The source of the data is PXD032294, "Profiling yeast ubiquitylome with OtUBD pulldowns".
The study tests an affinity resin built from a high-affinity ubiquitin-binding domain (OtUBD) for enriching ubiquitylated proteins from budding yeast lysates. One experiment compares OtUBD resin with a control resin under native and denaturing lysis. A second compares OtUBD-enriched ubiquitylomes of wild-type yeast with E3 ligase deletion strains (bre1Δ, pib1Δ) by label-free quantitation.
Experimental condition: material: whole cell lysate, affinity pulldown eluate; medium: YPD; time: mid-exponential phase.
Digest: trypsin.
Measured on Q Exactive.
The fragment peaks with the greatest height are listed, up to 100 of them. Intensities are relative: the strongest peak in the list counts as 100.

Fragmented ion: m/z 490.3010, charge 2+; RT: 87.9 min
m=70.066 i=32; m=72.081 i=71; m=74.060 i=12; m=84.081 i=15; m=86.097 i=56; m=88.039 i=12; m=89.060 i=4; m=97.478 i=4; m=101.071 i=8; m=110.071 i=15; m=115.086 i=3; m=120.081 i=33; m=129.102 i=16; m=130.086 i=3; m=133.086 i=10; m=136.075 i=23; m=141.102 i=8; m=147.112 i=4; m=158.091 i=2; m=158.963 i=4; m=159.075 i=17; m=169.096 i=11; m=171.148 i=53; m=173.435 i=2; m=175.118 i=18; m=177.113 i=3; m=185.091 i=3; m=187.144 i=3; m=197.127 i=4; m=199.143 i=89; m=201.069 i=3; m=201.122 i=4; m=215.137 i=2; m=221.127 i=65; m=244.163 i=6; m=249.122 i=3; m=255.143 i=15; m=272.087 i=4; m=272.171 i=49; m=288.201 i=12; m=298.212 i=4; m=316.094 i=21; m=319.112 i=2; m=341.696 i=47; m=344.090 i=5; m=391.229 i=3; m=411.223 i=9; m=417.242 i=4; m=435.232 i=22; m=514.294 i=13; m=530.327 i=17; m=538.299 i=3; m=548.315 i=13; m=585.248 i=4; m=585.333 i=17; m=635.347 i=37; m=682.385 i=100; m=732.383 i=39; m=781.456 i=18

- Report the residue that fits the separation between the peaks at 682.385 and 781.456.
  The spacing comes out at 99.071. That corresponds to valine (V), residue mass 99.068.

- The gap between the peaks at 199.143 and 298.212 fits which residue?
  The residue mass of valine (V) is 99.068, which matches the gap of 99.069.

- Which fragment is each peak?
  y6 at 682.385 | b2 at 199.143 | imm(V) at 72.081 | imm(L/I) at 86.097 | a2 at 171.148 | y2 at 272.171 | y6^2 at 341.696 | imm(P) at 70.066 | y7 at 781.456 | y1 at 175.118 | y5 at 585.333 | y2-17 at 255.143 | y4 at 514.294 | int(PA) at 169.096 | int(PALE) at 411.223 | int(PA-28) at 141.102 | b3 at 298.212 | int(VP) at 197.127 | y7^2 at 391.229 | y1-17 at 158.091

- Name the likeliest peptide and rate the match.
  VVVPALEPR
How sure: 99%
Alternative assignments: none

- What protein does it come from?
  ATP-dependent bile acid permease (YBT1, P32386), residues 753 to 761.

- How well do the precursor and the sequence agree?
  Calculated m/z: 490.3004; error: +1.3 ppm.

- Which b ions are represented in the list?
  b2 and b3.

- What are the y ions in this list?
  y1, y2, y4, y5, y6 and y7.